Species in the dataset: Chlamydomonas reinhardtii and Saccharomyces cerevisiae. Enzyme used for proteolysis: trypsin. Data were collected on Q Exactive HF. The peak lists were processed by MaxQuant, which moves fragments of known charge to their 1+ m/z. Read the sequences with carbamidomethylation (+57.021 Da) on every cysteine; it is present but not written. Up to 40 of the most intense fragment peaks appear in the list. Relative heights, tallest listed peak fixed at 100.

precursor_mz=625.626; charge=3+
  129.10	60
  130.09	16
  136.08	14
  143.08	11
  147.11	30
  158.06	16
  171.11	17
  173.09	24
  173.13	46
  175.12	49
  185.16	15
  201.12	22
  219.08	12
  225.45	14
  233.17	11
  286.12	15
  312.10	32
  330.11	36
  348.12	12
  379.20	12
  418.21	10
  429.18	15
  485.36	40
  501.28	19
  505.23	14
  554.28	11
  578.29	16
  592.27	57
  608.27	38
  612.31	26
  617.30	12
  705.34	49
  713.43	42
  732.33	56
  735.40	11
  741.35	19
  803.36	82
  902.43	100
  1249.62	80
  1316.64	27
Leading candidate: AASEAEPAKNSNPSMTNR (highly likely, 90%)
Mods: none
Calculated mass: 1873.8588 Da
Intensity explained: 14%
Bonds covered: 4 of 17
Protein: Eisosome protein SEG1 (SEG1, Q04279)
Taxon: Saccharomyces cerevisiae
Measured neutral mass: 1873.856 Da
Residues the ladder does not order: S3-E6, P7-N12, P13-N17
Interpreted peaks: {"b2": 143.08, "y1": 175.12, "PAKNSN internal": 612.31, "y6": 705.34, "y12": 1316.64}